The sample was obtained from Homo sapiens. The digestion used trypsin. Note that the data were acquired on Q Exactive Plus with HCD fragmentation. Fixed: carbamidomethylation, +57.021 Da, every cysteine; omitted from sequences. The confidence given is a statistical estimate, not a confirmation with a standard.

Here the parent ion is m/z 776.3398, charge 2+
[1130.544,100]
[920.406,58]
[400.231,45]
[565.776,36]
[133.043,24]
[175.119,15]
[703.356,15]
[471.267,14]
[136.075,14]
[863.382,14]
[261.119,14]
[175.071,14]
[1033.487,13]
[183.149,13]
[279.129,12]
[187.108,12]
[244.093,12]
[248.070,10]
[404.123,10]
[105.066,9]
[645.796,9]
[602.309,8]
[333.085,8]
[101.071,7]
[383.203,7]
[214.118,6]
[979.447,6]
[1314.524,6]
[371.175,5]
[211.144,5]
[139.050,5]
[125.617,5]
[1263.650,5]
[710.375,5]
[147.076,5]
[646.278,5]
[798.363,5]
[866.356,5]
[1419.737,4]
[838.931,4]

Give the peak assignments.
133.043 imm(C(cam)), 147.076 a2, 175.071 b2, 175.119 y1, 183.149 int PL-28, 211.144 int PL, 244.093 b3-18, 248.070 int SC, 371.175 int CPL, 383.203 y4-17, 400.231 y4, 404.123 b4-18, 471.267 y5, 565.776 y11^2+, 602.309 y6, 645.796 y12^2+, 703.356 y7, 863.382 y8, 920.406 y9, 1033.487 y10, 1130.544 y11

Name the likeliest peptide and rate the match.
SSSCPLGCTMAPGAR - firm, 99%

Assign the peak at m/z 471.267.
The peak at m/z 471.267 comes from y5, that is, the last 5 residues (APGAR), charge 1+.

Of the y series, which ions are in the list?
y1, y4, y5, y6, y7, y8, y9, y10, y11 and y12.